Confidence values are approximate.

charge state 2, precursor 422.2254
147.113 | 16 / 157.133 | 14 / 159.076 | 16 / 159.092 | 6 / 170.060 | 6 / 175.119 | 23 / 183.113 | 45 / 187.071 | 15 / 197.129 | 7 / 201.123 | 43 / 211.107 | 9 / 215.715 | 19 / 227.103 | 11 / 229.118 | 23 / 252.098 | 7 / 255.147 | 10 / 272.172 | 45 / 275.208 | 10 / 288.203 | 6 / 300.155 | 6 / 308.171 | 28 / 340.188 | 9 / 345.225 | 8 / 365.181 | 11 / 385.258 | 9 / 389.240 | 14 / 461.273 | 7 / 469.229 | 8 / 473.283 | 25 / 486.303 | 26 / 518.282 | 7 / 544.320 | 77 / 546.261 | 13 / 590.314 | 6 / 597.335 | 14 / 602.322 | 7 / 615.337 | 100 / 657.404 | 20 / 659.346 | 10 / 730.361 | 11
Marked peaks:
147.113 → y1
201.123 → a2
211.107 → b2-H2O
229.118 → b2
308.171 → y5++
340.188 → int PEL
389.240 → y3
469.229 → int PELE
518.282 → y4
615.337 → y5
730.361 → y6
Likeliest peptide: LDPELEK (likely); or IDPELEK (long shot)
Mass alone cannot separate the I and L versions.
Observed mass: 842.436 Da

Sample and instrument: Sample from Bos taurus. Sample details: material: testes parenchyma. The proteins underwent trypsin digestion. Setup: Q Exactive, HCD.